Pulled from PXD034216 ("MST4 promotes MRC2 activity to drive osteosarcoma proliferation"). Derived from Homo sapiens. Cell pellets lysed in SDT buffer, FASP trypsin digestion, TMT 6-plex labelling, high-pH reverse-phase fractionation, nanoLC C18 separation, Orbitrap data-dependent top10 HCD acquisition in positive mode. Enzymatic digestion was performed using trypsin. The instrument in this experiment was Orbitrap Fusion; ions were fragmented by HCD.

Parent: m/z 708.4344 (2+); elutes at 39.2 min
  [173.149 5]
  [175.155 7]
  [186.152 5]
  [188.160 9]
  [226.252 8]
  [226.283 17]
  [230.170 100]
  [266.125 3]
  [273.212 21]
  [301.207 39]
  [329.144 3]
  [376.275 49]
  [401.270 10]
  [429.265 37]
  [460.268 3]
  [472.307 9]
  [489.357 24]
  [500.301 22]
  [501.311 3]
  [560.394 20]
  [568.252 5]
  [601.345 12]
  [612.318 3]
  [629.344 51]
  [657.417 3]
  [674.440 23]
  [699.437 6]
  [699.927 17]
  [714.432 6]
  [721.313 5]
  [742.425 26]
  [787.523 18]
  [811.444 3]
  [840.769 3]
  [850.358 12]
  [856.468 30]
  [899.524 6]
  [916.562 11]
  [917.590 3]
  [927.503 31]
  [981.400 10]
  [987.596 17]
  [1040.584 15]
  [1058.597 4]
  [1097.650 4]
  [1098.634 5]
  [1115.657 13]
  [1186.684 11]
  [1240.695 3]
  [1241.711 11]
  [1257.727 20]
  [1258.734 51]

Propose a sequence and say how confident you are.
1) [TMT6plex]-AQAELNALK[TMT6plex], almost certain

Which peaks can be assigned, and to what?
y1 376.275
y2 489.357
y3 560.394
y4 674.440
y5 787.523
y6 916.562
y7 987.596
y8 1115.657
b1 301.207
b2 429.265
b3 500.301
b4 629.344
b5 742.425
b6 856.468
b7 927.503
b8 1040.584
y4-NH3 657.417
y6-NH3 899.524
y8-H2O 1097.650
y8-NH3 1098.634
b4-NH3 612.318
a1 273.212
a2 401.270
a3 472.307
a4 601.345
a5 714.432
parent-NH3++ 699.927
QAE internal 329.144
tag ion 230.170

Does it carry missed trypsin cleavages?
Zero missed sites.

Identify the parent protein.
Tumor susceptibility gene 101 protein (TSG101, Q99816), residues 249 to 257.

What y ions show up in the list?
y1, y2, y3, y4, y5, y6, y7 and y8.